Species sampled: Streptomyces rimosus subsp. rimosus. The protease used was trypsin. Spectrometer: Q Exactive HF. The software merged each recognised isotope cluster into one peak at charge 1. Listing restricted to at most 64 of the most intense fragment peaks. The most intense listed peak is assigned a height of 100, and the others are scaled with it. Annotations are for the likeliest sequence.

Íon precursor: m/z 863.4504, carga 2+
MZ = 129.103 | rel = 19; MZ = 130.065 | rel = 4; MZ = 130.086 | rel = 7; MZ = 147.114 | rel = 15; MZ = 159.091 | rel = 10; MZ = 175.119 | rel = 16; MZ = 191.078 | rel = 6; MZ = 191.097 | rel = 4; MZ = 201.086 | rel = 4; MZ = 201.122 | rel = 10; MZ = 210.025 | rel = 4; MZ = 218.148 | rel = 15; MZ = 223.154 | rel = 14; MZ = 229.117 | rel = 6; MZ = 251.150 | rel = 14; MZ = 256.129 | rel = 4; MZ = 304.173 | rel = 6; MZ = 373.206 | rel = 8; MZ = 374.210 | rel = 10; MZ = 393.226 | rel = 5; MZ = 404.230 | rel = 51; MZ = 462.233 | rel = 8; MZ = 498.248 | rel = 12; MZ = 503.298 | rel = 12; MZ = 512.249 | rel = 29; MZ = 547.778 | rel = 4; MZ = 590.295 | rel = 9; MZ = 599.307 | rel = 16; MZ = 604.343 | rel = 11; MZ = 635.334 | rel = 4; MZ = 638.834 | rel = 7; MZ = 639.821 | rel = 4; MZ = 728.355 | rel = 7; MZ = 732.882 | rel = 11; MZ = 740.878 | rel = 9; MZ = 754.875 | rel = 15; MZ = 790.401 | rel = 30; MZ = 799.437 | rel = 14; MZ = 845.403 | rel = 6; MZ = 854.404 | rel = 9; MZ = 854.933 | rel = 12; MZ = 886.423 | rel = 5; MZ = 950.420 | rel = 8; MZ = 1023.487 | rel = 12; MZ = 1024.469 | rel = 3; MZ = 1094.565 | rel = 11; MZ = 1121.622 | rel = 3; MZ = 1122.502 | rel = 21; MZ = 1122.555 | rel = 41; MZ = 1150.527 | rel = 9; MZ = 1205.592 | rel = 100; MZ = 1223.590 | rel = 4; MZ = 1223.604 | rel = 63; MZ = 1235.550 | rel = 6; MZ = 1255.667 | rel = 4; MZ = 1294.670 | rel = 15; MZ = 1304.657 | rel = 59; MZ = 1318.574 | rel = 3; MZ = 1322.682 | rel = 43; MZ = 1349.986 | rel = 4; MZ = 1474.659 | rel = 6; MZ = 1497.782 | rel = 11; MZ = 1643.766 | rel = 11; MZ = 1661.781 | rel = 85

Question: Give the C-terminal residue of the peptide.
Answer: Lysine (K)

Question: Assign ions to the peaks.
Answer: y1 +K at 147.114; y2 +A at 218.148; y3 +W at 404.230; y4 +V at 503.298; y5 +T at 604.343; y11²⁺ at 635.334; y13 +LD at 1497.782; b2 +VE at 229.117; b6 at 728.355; b8 +TG at 886.423; b9 +H at 1023.487; b9²⁺ at 512.249; b10 +V at 1122.555; b11 +T at 1223.604; b12 +V at 1322.682; b13²⁺ +W at 754.875; b14²⁺ +A at 790.401; y1-H2O at 129.103; y1-NH3 at 130.086; y13-NH3²⁺ at 740.878; b11-H2O at 1205.592; b12-H2O at 1304.657; a2 at 201.122; a10 at 1094.565; a12 at 1294.670; precursor-NH3²⁺ at 854.933; Imm-W at 159.091

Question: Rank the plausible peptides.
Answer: VELDRDTGHVTVWAK, very high, 99%